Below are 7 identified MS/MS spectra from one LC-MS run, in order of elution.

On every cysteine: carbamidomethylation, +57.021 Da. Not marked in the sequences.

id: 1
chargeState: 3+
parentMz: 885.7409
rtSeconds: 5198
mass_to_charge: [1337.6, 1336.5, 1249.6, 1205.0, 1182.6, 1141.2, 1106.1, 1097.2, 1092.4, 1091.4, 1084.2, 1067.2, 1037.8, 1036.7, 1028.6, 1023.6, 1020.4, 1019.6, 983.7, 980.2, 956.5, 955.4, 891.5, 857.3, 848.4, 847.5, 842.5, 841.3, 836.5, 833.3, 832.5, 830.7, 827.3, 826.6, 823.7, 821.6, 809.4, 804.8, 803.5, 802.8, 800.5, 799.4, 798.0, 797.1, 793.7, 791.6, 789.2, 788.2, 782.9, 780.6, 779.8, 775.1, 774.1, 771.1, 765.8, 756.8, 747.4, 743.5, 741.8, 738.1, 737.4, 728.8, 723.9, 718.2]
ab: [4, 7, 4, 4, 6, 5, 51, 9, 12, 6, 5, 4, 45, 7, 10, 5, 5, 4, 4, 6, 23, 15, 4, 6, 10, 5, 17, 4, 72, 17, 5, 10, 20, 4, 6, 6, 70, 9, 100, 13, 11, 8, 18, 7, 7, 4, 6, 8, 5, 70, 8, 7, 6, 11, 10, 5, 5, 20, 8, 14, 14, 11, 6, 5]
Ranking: {"DAGMNIVRMNFSHGSYEYHQSVI": "90%"}
Mods: none
Backbone bonds with an ion: 7 of 22
Protein's organism: Schizosaccharomyces pombe
Peak annotations: 737.4 -> b13²⁺ or b19³⁺; 765.8 -> b14²⁺; 800.5 -> b15-H2O²⁺; 809.4 -> b15²⁺; 955.4 -> b17²⁺; 1020.4 -> y8-H2O; 1141.2 -> y19²⁺; 1182.6 -> y10; 1249.6 -> b11; 1336.5 -> b12; 1337.6 -> b12 M+1

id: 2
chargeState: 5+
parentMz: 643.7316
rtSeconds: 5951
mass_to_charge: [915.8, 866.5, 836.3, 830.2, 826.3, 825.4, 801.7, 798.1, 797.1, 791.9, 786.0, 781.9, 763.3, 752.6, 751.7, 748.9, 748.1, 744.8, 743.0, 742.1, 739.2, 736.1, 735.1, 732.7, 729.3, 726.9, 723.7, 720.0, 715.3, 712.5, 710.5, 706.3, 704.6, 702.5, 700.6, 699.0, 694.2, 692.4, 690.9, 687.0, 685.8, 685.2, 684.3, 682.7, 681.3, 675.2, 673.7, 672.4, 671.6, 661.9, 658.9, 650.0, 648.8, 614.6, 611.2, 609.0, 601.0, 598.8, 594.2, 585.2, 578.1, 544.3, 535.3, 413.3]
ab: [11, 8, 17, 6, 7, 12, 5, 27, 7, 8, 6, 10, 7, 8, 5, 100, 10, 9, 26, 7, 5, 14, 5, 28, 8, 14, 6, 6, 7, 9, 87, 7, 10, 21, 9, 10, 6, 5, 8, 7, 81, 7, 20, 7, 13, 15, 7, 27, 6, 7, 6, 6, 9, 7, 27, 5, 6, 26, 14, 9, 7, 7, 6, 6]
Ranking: {"DTHLGGEDFDNALVEHFIQEFKRKQKI": "90%"}
Mods: none
Backbone bonds with an ion: 4 of 26
Protein's organism: Schizosaccharomyces pombe
Peak annotations: 672.4 -> y5; 710.5 -> b7 or y17³⁺; 743.0 -> b14²⁺; 825.4 -> b8; 826.3 -> b8 M+1; 915.8 -> y14²⁺

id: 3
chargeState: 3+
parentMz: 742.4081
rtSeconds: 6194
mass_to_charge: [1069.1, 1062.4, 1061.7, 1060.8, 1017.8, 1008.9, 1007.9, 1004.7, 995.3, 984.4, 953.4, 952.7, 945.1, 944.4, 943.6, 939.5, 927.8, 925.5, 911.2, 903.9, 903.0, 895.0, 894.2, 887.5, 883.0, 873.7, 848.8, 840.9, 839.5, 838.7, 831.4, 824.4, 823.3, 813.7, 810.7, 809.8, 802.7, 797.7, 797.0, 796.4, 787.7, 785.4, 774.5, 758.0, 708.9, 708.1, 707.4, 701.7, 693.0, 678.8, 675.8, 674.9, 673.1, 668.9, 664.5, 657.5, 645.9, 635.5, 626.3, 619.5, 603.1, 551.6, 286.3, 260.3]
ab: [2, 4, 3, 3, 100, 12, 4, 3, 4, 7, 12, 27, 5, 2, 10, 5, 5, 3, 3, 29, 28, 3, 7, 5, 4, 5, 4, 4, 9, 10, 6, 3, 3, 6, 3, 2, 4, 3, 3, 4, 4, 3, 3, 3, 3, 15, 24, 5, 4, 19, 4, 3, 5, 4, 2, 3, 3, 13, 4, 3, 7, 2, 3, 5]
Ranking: {"MQIFVKTLTGKTITLEVESS": "90%"}
Mods: none
Backbone bonds with an ion: 6 of 19
Peak annotations: 635.5 -> b17³⁺; 674.9 -> b12²⁺; 678.8 -> b18³⁺; 707.4 -> b19³⁺; 838.7 -> b15²⁺; 903.0 -> b16²⁺; 943.6 -> b8-H2O or b17-H2O²⁺; 952.7 -> b17²⁺

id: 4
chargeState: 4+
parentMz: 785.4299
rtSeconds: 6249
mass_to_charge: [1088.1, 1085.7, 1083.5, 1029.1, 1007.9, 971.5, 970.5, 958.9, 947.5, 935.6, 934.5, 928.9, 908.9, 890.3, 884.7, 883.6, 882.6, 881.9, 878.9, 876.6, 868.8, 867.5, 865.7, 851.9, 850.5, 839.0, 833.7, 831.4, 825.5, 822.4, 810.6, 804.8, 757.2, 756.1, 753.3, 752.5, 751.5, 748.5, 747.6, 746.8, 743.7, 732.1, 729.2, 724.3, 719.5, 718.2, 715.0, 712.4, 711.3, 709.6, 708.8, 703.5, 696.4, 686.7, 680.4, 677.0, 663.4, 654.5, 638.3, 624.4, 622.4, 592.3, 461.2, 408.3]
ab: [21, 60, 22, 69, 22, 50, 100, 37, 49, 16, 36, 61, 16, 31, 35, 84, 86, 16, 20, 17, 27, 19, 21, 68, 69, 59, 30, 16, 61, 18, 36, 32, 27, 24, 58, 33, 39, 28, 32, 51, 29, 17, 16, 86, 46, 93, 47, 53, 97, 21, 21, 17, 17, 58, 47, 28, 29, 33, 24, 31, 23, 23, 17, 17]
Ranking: {"DLRPGVLVKSLKLQTPFYLSTASYGHFT": "90%"}
Mods: none
Backbone bonds with an ion: 9 of 27
Protein's organism: Schizosaccharomyces pombe
Peak annotations: 461.2 -> y4; 624.4 -> y5; 638.3 -> b6; 711.3 -> y6; 712.4 -> y6 M+1; 751.5 -> b7; 850.5 -> b8; 947.5 -> b17²⁺; 970.5 -> y9; 971.5 -> y9 M+1; 1083.5 -> y10

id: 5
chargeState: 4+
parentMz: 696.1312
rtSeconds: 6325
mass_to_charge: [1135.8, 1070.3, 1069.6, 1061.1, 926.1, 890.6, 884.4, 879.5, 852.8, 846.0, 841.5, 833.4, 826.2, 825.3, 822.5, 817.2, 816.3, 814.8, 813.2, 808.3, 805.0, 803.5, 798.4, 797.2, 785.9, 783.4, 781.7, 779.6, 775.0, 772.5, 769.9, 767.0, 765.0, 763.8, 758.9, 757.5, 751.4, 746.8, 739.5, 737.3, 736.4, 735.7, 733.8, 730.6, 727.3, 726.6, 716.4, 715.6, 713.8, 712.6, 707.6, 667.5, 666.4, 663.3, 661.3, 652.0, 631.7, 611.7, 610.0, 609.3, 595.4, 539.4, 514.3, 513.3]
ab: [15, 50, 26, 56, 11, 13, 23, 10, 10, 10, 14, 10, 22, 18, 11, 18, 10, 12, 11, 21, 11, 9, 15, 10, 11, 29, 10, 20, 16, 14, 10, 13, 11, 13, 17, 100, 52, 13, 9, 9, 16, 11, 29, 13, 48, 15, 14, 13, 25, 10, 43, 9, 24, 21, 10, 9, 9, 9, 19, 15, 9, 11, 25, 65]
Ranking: {"DGVTHIIPVAEGYVIGSSIKTMPLAGR": "90%"}
Mods: none
Backbone bonds with an ion: 7 of 26
Protein's organism: Schizosaccharomyces pombe
Peak annotations: 513.3 -> y5; 514.3 -> y5 M+1; 595.4 -> b12²⁺ or a6; 715.6 -> y14²⁺; 726.6 -> b14²⁺; 736.4 -> b7; 737.3 -> b7 M+1; 757.5 -> b22³⁺; 797.2 -> y15²⁺; 833.4 -> b8; 1069.6 -> b21²⁺

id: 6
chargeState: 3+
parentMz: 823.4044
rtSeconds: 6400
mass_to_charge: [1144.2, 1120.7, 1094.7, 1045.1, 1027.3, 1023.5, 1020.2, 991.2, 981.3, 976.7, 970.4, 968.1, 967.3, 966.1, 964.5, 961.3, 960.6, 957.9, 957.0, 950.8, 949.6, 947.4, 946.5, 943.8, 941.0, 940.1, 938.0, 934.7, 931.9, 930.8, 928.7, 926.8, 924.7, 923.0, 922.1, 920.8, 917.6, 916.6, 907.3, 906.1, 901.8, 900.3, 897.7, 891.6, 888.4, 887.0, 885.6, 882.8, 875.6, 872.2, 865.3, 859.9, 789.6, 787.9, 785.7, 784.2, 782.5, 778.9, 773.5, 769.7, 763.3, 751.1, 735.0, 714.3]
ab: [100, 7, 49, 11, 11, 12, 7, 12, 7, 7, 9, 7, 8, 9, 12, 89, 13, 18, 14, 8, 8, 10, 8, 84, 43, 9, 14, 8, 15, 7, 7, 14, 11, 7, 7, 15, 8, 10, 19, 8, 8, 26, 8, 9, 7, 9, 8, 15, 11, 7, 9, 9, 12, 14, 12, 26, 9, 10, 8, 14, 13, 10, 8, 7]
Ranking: {"DLNAEEAYSHLTTPVFGKDVVY": "90%"}
Mods: none
Backbone bonds with an ion: 5 of 21
Protein's organism: Schizosaccharomyces pombe
Peak annotations: 888.4 -> b8-H2O; 1023.5 -> y9; 1045.1 -> b19²⁺; 1094.7 -> b20²⁺; 1120.7 -> y20²⁺; 1144.2 -> b21²⁺

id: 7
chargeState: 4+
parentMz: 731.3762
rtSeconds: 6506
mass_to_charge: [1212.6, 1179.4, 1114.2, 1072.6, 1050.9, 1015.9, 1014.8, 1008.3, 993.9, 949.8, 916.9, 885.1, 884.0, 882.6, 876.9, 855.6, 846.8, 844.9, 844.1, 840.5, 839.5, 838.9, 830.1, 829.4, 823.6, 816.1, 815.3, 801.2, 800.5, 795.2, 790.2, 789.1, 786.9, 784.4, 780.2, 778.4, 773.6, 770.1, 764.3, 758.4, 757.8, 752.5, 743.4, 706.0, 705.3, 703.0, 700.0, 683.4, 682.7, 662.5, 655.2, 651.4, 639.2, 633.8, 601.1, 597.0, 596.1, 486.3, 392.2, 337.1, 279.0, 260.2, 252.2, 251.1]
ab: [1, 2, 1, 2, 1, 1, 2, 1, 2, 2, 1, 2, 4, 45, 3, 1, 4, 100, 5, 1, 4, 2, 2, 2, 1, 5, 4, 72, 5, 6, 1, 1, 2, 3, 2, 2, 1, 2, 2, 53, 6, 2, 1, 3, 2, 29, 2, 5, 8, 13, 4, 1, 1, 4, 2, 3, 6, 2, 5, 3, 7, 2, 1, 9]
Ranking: {"DYLMKILMERGYTFSTTAEREIVR": "99%"}
Mods: none
Backbone bonds with an ion: 7 of 23
Protein's organism: Schizosaccharomyces pombe
Peak annotations: 251.1 -> a2; 279.0 -> b2; 392.2 -> b3; 596.1 -> y15³⁺; 682.7 -> y17³⁺; 758.4 -> y19³⁺; 784.4 -> y6-NH3; 786.9 -> y13²⁺; 801.2 -> y6 or y20³⁺; 815.3 -> y14²⁺; 844.9 -> y21³⁺; 882.6 -> y22³⁺

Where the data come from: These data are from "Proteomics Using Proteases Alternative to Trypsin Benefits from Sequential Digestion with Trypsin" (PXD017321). Sample species: Schizosaccharomyces pombe OY26. Sample conditions: strain: oy26; material: whole cell lysate; extract: in-gel digest with AspN. Proteins were cut into peptides with Asp-N. Which instrument and fragmentation? LTQ Orbitrap Elite and CID. Fragment m/z values are accurate only to about 0.5.